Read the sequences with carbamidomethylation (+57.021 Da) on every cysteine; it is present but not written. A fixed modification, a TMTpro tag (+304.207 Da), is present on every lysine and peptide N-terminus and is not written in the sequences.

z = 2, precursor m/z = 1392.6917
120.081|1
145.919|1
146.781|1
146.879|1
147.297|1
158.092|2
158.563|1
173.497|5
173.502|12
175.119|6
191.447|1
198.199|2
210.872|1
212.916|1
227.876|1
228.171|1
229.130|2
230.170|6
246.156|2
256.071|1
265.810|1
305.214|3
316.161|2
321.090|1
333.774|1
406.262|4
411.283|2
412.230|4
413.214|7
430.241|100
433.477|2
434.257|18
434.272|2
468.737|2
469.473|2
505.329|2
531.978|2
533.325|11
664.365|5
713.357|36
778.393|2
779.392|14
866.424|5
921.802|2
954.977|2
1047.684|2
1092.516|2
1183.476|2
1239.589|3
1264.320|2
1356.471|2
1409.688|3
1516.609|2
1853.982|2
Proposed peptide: EVMDSPEFVAIVAYTDPADPSAR
How sure: near certain
Modifications: only the fixed ones; Formula: C117[13C]7H191N27[15N]2O41S; Monoisotopic mass: 2783.3649 Da; Precursor mass error: +1.4 ppm; Intensity explained: 76%; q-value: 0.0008; Source protein: PNMA family member 8B (Pnma8b, D3ZQN3); Protein positions: 349-371
Fragment annotation: 175.119 [y1], 246.156 [y2], 430.241 [y4], 713.357 [y7], 434.257 [b1], 533.325 [b2], 664.365 [b3], 779.392 [b4], 866.424 [b5], 1092.516 [b7], 1239.589 [b8], 1409.688 [b10], 158.092 [y1-NH3], 229.130 [y2-NH3], 316.161 [y3-NH3], 412.230 [y4-H2O], 413.214 [y4-NH3], 406.262 [a1], 505.329 [a2], 120.081 [imm F], 305.214 [tag ion]

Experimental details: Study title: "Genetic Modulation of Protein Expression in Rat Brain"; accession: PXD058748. Organism of origin: Rattus norvegicus. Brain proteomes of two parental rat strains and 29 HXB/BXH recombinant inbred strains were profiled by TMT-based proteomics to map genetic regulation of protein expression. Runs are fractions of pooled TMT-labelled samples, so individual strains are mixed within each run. Recorded for this sample: material: whole brain. Digestion enzyme: trypsin. Precursors were fragmented using HCD; instrument: Orbitrap Fusion.